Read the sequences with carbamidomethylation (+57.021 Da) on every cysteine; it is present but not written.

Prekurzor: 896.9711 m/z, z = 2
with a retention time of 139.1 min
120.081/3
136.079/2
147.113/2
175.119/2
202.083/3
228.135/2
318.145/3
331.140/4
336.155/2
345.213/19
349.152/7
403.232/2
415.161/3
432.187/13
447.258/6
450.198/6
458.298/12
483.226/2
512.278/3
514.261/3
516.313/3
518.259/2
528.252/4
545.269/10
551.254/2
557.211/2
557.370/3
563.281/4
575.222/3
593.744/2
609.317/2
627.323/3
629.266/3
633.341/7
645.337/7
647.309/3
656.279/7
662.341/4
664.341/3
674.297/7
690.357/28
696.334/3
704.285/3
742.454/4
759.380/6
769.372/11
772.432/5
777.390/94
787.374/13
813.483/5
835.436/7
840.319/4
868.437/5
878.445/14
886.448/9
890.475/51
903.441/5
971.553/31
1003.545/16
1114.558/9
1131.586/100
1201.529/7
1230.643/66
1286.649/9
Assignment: NSFTLVCGTAGQVLPTK
Certainty: 99%
Alternatives: none close
Modifications: only the fixed ones | Formula: C78H129N21O25S | Calculated monoisotopic mass: 1791.9189 Da | Mass error: +4.9 ppm | Bonds covered: 12 of 16 | Source protein: SRS30C (BN1205_020430, B6KDK1) | Position in protein: 237-253
Matched peaks:
147.113	y1+
345.213	y3+
458.298	y4+
557.370	y5+
742.454	y7+
813.483	y8+
971.553	y10+
1131.586	y11+
1230.643	y12+
202.083	b2+
349.152	b3+
450.198	b4+
563.281	b5+
1114.558	y11-NH3+
331.140	b3-H2O+
432.187	b4-H2O+
545.269	b5-H2O+
228.135	internal-QV
318.145	internal-SFT-H2O
336.155	internal-SFT
120.081	imm(F)

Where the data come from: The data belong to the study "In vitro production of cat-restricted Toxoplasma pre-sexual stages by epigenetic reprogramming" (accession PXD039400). The study covers Homo sapiens and Toxoplasma gondii RH. Enzymatic digestion was performed using trypsin. MS/MS acquired on Q Exactive HF.